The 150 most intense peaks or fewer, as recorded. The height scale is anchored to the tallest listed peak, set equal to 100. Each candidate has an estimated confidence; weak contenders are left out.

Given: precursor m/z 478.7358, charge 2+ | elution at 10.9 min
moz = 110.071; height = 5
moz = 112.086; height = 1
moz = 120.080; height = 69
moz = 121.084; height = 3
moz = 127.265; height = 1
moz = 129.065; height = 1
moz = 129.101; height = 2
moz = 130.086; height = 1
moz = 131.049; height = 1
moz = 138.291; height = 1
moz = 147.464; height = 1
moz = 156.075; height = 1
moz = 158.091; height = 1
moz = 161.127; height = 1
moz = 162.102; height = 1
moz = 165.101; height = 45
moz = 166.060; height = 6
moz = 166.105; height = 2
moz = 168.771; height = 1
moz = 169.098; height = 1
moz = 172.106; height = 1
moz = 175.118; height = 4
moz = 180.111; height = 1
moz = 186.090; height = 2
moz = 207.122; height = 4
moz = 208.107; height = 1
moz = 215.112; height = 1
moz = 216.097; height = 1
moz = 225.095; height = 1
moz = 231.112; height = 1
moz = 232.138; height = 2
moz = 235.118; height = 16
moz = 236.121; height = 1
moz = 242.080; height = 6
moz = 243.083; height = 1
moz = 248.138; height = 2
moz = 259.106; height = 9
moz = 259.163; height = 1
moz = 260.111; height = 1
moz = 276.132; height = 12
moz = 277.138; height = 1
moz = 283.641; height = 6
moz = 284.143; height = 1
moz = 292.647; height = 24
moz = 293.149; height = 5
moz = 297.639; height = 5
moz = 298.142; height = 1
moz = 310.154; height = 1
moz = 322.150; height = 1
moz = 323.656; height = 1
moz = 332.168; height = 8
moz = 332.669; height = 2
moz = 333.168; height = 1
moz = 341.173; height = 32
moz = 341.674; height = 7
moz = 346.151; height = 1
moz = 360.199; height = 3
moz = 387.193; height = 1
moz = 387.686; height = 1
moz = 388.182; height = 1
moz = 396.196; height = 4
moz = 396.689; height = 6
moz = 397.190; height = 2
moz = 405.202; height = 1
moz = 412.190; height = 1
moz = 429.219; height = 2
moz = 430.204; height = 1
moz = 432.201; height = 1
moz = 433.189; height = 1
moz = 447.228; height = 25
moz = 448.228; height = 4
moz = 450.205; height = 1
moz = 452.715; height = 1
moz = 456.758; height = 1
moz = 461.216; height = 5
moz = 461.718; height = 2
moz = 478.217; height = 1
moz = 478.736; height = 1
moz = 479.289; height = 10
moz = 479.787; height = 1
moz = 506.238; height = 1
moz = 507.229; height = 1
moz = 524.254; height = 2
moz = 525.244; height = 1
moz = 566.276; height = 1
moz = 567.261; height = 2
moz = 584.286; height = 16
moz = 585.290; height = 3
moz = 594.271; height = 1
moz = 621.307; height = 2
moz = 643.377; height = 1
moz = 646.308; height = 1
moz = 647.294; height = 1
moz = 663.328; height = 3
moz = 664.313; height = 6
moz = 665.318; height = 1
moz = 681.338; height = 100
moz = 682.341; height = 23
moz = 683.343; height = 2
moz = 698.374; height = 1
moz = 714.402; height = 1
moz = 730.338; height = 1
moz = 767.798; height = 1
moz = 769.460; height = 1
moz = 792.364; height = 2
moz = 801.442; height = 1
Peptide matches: {"FQPHSQGR": "high"}
Modified residues: none | Chemical formula: C41H61N15O12 | Monoisotopic mass: 955.4624 Da | Matched intensity: 78% | Bonds covered: 7 of 7
Peaks accounted for: 175.118 y1, 232.138 y2, 360.199 y3, 447.228 y4, 584.286 y5, 292.647 y5 2+, 681.338 y6, 341.173 y6 2+, 405.202 y7 2+, 276.132 b2, 158.091 y1-NH3, 215.112 y2-NH3, 429.219 y4-H2O, 430.204 y4-NH3, 566.276 y5-H2O, 567.261 y5-NH3, 283.641 y5-H2O 2+, 663.328 y6-H2O, 664.313 y6-NH3, 332.168 y6-H2O 2+, 792.364 y7-NH3, 396.196 y7-H2O 2+, 396.689 y7-NH3 2+, 259.106 b2-NH3, 248.138 a2, 478.736 p 2+, 207.122 int(PH-CO), 216.097 int(SQ), 225.095 int(HS), 235.118 int(PH), 322.150 int(PHS), 450.205 int(QPHS), 507.229 int(PHSQG), 110.071 H immonium, 112.086 R-NH3 immonium, 120.080 F immonium, 121.084 F immonium isotope, 236.121 int(PH) isotope, 260.111 b2-NH3 isotope, 277.138 b2 isotope, 284.143 y5-H2O 2+ isotope, 293.149 y5 2+ isotope, 332.669 y6-H2O 2+ isotope, 333.168 y6-H2O 2+ 2nd isotope, 341.674 y6 2+ isotope, 397.190 y7-NH3 2+ isotope, 448.228 y4 isotope, 585.290 y5 isotope, 665.318 y6-NH3 isotope, 682.341 y6 isotope, 683.343 y6 2nd isotope

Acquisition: The sample was digested using trypsin. Precursors were fragmented using HCD; instrument: Orbitrap Exploris 480.